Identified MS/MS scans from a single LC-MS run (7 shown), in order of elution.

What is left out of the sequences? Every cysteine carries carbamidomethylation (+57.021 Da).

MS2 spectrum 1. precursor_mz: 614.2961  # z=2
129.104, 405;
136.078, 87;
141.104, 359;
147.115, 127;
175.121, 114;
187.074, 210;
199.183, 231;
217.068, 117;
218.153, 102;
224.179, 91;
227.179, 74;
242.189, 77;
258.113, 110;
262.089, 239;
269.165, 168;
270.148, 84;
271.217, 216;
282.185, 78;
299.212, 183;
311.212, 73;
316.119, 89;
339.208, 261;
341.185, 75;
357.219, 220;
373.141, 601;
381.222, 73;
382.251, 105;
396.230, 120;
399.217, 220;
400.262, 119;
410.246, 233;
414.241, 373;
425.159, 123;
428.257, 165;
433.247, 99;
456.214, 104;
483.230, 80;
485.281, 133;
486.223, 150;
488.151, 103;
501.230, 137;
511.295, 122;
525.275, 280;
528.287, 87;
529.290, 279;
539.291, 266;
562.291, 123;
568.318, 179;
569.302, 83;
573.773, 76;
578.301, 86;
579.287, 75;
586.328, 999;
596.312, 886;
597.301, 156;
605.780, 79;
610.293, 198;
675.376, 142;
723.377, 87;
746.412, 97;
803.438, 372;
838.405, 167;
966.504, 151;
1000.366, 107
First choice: M(ox)NYGAIEAGGTK
Confidence: 90%
Other possibilities: -
Elemental formula: C51H82N14O19S
Intensity explained: 17%
Cleavages seen: 7 of 11
Observed mass: 1226.578 Da
Fragment annotation: 147.115 = y1, 433.247 = y5, 562.291 = y6, 675.376 = y7, 746.412 = y8, 803.438 = y9, 966.504 = y10, 262.089 = b2, 425.159 = b3, 129.104 = y1-H2O, 605.780 = precursor-NH3++, 136.078 = imm Y

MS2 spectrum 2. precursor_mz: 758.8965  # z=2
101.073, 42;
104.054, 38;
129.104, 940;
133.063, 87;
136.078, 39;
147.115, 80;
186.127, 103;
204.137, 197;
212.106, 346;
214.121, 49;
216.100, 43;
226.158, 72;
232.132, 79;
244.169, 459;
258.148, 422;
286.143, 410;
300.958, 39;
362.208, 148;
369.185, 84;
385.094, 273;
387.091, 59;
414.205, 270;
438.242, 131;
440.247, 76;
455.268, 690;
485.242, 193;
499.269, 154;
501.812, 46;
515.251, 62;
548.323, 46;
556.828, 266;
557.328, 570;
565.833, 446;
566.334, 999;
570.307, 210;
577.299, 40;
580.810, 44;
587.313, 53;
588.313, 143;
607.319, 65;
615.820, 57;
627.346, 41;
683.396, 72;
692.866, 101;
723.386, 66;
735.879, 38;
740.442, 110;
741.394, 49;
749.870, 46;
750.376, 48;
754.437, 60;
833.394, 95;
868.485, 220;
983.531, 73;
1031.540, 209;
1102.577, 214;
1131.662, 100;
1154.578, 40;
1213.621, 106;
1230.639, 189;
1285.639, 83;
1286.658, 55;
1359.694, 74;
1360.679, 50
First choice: KIQQELQDSTNVN
Confidence: 90%
Other possibilities: -
Elemental formula: C62H105N19O25
Intensity explained: 11%
Cleavages seen: 6 of 12
Observed mass: 1515.778 Da
Fragment annotation: 133.063 = y1, 232.132 = y2, 627.346 = b5, 740.442 = b6, 868.485 = b7, 983.531 = b8, 1285.639 = b11, 692.866 = b12++, 214.121 = y2-H2O, 362.208 = b6-NH3++, 1154.578 = b10-NH3, 577.299 = b10-H2O++, 750.376 = precursor-NH3++, 101.073 = imm Q

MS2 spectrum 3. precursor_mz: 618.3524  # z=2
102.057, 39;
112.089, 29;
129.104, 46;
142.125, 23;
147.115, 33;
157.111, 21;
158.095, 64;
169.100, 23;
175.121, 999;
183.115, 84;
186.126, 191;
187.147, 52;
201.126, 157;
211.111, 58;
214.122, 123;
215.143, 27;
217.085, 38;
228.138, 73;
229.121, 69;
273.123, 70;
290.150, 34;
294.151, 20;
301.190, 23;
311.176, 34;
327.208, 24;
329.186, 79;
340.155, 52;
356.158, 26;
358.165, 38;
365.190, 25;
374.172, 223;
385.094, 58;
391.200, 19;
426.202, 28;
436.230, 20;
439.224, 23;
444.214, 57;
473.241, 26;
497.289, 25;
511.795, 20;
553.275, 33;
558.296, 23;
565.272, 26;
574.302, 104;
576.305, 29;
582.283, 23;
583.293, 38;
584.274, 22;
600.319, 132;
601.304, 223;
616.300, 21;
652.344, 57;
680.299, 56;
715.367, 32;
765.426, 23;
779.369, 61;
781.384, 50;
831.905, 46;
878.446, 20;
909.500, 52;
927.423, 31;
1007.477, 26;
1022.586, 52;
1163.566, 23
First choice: NVINANLHNVK
Confidence: 90%
Other possibilities: -
Elemental formula: C53H90N18O16
Intensity explained: 13%
Cleavages seen: 4 of 10
Observed mass: 1234.690 Da
Fragment annotation: 147.115 = y1, 497.289 = y4, 909.500 = y8, 1022.586 = y9, 511.795 = y9++, 214.122 = b2, 327.208 = b3, 129.104 = y1-H2O, 186.126 = a2
Looks chimeric with: VGEDAIVSTM(ox)AK, charge 2, m/z 618.82; its peaks: 365.190 = y3, 553.275 = y5, 652.344 = y6, 765.426 = y7

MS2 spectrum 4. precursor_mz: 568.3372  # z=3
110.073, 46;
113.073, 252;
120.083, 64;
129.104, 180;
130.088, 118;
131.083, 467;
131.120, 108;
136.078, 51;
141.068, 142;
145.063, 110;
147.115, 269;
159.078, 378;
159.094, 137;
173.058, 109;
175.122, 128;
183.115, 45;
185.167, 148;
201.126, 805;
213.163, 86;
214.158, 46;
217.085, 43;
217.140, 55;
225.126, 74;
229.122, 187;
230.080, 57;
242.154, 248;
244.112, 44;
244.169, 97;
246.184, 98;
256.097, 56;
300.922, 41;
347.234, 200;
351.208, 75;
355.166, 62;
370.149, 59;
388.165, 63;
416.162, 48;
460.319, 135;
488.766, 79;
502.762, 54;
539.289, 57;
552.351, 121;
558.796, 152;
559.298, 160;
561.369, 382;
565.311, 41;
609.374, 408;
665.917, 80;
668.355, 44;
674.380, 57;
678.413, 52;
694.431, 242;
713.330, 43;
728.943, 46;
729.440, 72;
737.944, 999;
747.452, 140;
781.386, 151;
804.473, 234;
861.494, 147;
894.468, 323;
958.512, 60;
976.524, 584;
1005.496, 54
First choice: DLSGINGVIRPGIVHR
Confidence: 90%
Other possibilities: -
Elemental formula: C74H127N25O21
Intensity explained: 32%
Cleavages seen: 7 of 15
Observed mass: 1701.990 Da
Fragment annotation: 175.122 = y1, 678.413 = y6, 552.351 = y10++, 609.374 = y11++, 665.917 = y12++, 694.431 = y13++, 737.944 = y14++, 229.122 = b2, 728.943 = y14-H2O++, 355.166 = b4-H2O, 201.126 = a2, 110.073 = imm H, 729.440 = y14-H2O++ 13C

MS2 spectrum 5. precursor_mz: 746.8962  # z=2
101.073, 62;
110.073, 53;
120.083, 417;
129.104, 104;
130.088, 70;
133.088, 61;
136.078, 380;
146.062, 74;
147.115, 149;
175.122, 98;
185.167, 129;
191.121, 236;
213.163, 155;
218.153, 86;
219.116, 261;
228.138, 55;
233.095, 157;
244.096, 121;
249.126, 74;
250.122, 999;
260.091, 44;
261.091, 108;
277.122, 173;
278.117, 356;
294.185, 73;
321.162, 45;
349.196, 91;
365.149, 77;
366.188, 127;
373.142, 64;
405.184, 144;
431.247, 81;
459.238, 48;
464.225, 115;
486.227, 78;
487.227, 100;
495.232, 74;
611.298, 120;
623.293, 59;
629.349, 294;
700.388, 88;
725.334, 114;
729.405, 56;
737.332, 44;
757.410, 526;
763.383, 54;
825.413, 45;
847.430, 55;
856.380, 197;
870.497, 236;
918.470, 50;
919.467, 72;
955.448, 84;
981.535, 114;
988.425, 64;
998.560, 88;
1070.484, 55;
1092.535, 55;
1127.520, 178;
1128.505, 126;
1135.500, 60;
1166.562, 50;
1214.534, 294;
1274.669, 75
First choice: AFFEQLGAPTHFK
Confidence: 99%
Other possibilities: -
Elemental formula: C72H101N17O18
Intensity explained: 38%
Cleavages seen: 10 of 12
Observed mass: 1491.778 Da
Fragment annotation: 147.115 = y1, 294.185 = y2, 431.247 = y3, 629.349 = y5, 700.388 = y6, 757.410 = y7, 870.497 = y8, 998.560 = y9, 1274.669 = y11, 219.116 = b2, 366.188 = b3, 495.232 = b4, 623.293 = b5, 129.104 = y1-H2O, 130.088 = y1-NH3, 981.535 = y9-NH3, 191.121 = a2, 405.184 = int FEQ, 101.073 = imm Q, 110.073 = imm H, 120.083 = imm F
Looks chimeric with: NYSGDVMNFDMAK, charge 2, m/z 746.33; its peaks: 218.153 = y2, 278.117 = b2, 349.196 = y3, 365.149 = b3, 464.225 = y4, 611.298 = y5, 856.380 = y7, 955.448 = y8, 1070.484 = y9, 1214.534 = y11

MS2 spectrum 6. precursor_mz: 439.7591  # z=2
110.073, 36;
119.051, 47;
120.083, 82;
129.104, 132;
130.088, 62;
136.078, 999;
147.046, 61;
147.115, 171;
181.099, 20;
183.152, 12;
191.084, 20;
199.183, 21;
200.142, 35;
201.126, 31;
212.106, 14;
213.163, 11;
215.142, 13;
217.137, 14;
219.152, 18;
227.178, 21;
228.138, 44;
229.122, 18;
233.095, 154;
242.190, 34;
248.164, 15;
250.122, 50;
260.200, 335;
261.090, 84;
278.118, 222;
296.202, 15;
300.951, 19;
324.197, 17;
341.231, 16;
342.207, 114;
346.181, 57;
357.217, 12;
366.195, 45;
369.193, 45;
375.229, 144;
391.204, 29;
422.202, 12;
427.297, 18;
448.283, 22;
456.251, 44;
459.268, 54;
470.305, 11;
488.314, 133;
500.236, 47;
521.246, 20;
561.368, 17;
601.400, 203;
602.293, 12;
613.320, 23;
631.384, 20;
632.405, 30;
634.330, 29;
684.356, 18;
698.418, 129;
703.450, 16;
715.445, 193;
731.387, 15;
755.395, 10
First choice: YNLLDLK
Confidence: 99%
Other possibilities: -
Elemental formula: C41H67N9O12
Intensity explained: 75%
Cleavages seen: 6 of 6
Observed mass: 877.504 Da
Fragment annotation: 147.115 = y1, 260.200 = y2, 375.229 = y3, 488.314 = y4, 601.400 = y5, 715.445 = y6, 278.118 = b2, 391.204 = b3, 129.104 = y1-H2O, 130.088 = y1-NH3, 242.190 = y2-H2O, 357.217 = y3-H2O, 470.305 = y4-H2O, 698.418 = y6-NH3, 261.090 = b2-NH3, 602.293 = b5-NH3, 250.122 = a2, 199.183 = int LL-CO, 200.142 = int NL-CO, 201.126 = int LD-CO, 227.178 = int LL, 228.138 = int NL, 229.122 = int LD, 342.207 = int LLD, 456.251 = int NLLD, 136.078 = imm Y

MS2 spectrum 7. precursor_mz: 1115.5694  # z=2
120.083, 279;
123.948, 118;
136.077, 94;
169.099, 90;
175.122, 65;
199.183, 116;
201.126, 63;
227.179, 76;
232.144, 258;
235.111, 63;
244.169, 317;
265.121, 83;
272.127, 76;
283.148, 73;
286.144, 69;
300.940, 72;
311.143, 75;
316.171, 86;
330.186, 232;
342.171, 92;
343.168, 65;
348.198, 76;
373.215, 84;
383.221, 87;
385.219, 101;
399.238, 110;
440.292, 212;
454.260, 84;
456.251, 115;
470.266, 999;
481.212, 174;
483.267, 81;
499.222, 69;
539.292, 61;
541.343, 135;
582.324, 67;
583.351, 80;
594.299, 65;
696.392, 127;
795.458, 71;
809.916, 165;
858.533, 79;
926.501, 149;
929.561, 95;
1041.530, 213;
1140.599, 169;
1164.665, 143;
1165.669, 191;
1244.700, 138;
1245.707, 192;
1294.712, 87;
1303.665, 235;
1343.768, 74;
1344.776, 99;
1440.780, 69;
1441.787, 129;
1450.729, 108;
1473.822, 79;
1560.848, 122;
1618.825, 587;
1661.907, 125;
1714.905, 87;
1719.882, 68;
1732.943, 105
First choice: ISFYTPAFYVDMVELAHAR
Confidence: 99%
Other possibilities: -
Elemental formula: C105H152N24O28S
Intensity explained: 35%
Cleavages seen: 14 of 18
Observed mass: 2229.124 Da
Fragment annotation: 175.122 = y1, 383.221 = y3, 454.260 = y4, 696.392 = y6, 795.458 = y7, 926.501 = y8, 1041.530 = y9, 1140.599 = y10, 1303.665 = y11, 1450.729 = y12, 1618.825 = y14, 809.916 = y14++, 1719.882 = y15, 201.126 = b2, 348.198 = b3, 330.186 = b3-H2O, 594.299 = b5-H2O, 316.171 = int PAF, 499.222 = int SFYT, 120.083 = imm F, 136.077 = imm Y
Looks chimeric with: LIGDVATSEVSEVAGFLTPVPK, charge 2, m/z 1115.12; its peaks: 227.179 = b2, 244.169 = y2, 440.292 = y4, 541.343 = y5, 929.561 = y9, 1244.700 = y12, 1343.768 = y13

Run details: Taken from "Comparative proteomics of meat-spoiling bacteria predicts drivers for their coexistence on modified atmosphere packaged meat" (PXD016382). The sample: material: bacterial cells; medium: meat simulation medium; time: exponential growth phase. The proteins were cleaved with trypsin. Mass spectrometer Q Exactive HF-X, fragmentation HCD.